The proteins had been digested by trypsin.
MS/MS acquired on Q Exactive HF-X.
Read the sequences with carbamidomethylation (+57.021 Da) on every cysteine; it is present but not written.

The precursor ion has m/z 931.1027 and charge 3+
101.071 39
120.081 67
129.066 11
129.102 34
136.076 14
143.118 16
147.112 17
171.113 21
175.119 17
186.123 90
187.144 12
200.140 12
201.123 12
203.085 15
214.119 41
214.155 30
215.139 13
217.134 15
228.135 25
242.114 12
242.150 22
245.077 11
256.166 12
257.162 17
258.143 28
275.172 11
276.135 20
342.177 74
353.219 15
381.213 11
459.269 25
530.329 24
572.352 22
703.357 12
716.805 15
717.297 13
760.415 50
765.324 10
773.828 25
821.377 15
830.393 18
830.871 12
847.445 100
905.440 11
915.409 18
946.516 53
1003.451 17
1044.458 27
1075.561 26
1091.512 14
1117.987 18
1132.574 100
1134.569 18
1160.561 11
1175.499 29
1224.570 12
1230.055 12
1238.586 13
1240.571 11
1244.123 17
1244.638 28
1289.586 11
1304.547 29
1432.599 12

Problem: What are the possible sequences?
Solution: ITNDAREDEMEQNLGEVSGMLGNLR, 0.99

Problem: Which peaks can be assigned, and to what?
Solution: imm Q at 101.07; y1 at 175.12; a2 at 187.14; b2 at 215.14; y4 at 459.27; y5 at 572.35; b12^2+ at 716.81; y7 at 760.42; b13^2+ at 773.83; y8 at 847.45; b8 at 915.41; y9 at 946.52; b9 at 1044.46; y10 at 1075.56; y11 at 1132.57; b10 at 1175.50; b11 at 1304.55; b12 at 1432.60

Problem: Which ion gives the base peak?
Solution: The peak at m/z 847.445 is the ion y8, which here means the last 8 residues (SGMLGNLR), charge 1+.

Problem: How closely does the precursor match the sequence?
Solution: Expected m/z 931.1044; deviation -1.8 ppm.

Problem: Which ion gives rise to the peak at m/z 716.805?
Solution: Peak at m/z 716.805, assigned b12^2+: the first 12 residues (ITNDAREDEMEQ), charge 2+.